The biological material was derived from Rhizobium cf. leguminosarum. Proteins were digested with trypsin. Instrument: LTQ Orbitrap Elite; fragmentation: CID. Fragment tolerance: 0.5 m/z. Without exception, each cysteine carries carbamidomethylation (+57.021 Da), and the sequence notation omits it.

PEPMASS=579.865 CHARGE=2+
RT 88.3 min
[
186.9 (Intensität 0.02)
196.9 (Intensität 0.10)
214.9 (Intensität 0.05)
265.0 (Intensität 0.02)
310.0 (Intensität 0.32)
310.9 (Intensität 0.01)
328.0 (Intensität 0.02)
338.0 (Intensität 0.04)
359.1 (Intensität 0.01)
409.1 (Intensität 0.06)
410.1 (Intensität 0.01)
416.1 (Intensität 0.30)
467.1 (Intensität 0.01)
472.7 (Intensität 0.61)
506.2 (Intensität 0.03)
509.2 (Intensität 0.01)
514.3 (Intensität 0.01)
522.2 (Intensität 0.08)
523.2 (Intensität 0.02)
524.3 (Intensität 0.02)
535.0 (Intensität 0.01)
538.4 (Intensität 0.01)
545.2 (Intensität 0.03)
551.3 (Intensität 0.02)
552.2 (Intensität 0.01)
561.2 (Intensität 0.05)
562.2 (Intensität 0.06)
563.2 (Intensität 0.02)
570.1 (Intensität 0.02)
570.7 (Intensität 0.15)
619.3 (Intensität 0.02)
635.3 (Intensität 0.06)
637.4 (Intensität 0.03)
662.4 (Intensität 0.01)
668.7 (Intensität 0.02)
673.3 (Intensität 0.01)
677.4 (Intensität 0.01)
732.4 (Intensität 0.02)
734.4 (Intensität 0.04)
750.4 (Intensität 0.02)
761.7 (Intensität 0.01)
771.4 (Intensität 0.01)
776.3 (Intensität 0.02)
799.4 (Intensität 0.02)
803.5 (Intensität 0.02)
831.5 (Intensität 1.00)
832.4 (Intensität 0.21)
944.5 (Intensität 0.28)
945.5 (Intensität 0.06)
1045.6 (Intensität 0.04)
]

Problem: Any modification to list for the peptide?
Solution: Negative.

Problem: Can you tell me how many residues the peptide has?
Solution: The peptide has 10 residues.

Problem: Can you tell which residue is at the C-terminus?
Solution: The residue is arginine (R).

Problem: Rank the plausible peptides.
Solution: ITLPVILAYR, probability 99%

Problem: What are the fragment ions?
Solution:
b2-H2O 196.9
b2 214.9
b3-H2O 310.0
y2 338.0
y3 409.1
y3 M+1 410.1
y7++ 416.1
y8++ 472.7
b5-H2O 506.2
y4 522.2
y4 M+1 523.2
b5 524.3
parent-H2O++ 570.7
y5 635.3
b6 637.4
b7-H2O 732.4
y6 734.4
b7 750.4
y7 831.5
y7 M+1 832.4
y8 944.5
y8 M+1 945.5
y9 1045.6

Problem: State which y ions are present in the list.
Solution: y2, y3, y4, y5, y6, y7, y8 and y9.

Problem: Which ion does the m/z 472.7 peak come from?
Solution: Ion: y8++. m/z: 472.7. Corresponds to the last 8 residues (LPVILAYR), charge 2+.

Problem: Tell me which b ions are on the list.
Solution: b2, b5, b6 and b7.